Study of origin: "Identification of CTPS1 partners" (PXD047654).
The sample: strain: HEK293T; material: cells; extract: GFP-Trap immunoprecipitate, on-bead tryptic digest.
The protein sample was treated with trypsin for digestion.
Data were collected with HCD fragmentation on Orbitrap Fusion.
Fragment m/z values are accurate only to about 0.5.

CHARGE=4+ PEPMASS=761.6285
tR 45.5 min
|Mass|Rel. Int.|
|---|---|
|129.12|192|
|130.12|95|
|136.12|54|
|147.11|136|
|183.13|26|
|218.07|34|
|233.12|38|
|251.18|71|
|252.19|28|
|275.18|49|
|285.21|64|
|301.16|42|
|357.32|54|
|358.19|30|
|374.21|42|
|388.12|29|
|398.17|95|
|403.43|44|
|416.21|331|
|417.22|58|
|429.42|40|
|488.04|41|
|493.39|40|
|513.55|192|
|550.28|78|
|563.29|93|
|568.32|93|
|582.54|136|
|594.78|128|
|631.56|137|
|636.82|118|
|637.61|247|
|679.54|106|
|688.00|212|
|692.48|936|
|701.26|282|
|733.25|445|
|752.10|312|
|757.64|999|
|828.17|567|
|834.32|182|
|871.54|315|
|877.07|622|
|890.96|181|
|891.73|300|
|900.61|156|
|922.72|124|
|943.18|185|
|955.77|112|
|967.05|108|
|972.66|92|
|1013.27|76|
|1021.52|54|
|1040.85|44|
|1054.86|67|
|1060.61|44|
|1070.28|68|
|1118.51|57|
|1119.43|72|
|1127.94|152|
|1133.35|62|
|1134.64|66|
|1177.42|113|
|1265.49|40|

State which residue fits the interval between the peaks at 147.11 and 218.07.
Gap of 70.96 observed, consistent with residue mass 71.04 for alanine (A).

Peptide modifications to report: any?
No, there is none to report.

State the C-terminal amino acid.
Lysine (K).

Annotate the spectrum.
y24 3+	877.07
y23 3+	828.17
b3	416.21
y21 3+	752.10
y14 2+	701.26
y15 3+	513.55
y1-H2O	129.12
b15 2+ or b25 3+	943.18
y16 2+	834.32
y17 2+	890.96
y21 2+	1127.94
y1	147.11
y25 3+	922.72
y13 2+	636.82
y22 2+	1177.42
y18 2+	955.77
b3-H2O	398.17
b4	563.29
y19 2+	1013.27
a2	251.18
y20 2+	1070.28
b9	1134.64
b3 isotope	417.22
y21-H2O 2+	1118.51
imm Y	136.12
y3	275.18
y5	403.43
y2	218.07
a3	388.12

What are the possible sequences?
DYHFKVDNDENEHQLSLRTVSLGAGAK
Probability: 0.99
Also possible: n/a

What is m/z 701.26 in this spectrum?
At m/z 701.26 the ion is y14 2+, which denotes the last 14 residues (QLSLRTVSLGAGAK), charge 2+.

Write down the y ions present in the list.
y1, y2, y3, y5, y13, y14, y15, y16, y17, y18, y19, y20, y21, y22, y23, y24 and y25.

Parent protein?
Nucleophosmin (NPM1, P06748), residues 28 to 54.

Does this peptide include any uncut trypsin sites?
2 left uncut: after K5 and R18.